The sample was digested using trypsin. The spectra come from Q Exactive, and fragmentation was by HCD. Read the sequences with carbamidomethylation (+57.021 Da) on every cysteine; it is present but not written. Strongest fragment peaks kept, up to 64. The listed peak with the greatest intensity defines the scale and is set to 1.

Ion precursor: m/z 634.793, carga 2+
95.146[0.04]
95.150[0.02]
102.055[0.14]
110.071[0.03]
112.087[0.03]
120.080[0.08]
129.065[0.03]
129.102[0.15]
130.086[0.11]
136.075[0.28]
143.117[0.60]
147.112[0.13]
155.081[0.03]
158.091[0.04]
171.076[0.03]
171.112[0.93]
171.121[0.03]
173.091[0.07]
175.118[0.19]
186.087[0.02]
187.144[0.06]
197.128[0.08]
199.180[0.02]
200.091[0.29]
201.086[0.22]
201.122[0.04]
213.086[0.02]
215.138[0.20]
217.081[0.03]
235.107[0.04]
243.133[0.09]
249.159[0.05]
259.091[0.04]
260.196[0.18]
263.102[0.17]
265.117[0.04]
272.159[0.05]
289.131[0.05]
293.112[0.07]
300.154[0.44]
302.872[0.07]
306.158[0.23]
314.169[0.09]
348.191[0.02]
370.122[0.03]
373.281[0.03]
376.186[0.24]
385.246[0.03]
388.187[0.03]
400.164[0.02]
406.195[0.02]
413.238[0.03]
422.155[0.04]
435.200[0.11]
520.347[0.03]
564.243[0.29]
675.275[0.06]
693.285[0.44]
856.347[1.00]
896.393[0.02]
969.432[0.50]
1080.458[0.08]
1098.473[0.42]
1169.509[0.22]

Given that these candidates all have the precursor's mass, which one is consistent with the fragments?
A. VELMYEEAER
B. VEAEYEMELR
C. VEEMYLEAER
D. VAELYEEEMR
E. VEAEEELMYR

Answer: D

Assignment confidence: 99%
Identified fragments:
m/z 102.055: imm(E)
m/z 112.087: imm(R-NH3)
m/z 136.075: imm(Y)
m/z 143.117: a2
m/z 158.091: y1-NH3
m/z 171.112: b2
m/z 173.091: AE-CO internal
m/z 175.118: y1
m/z 201.086: AE internal
m/z 215.138: EL-CO internal
m/z 243.133: EL internal
m/z 259.091: EE internal
m/z 265.117: YE-CO internal
m/z 272.159: a3
m/z 289.131: y2-NH3
m/z 293.112: YE internal
m/z 300.154: b3
m/z 306.158: y2
m/z 314.169: AEL internal
m/z 385.246: a4
m/z 388.187: ELY-H2O internal
m/z 406.195: ELY internal
m/z 413.238: b4
m/z 422.155: YEE internal
m/z 435.200: y3
m/z 564.243: y4
m/z 675.275: y5-H2O
m/z 693.285: y5
m/z 856.347: y6
m/z 969.432: y7
m/z 1080.458: y8-H2O
m/z 1098.473: y8
m/z 1169.509: y9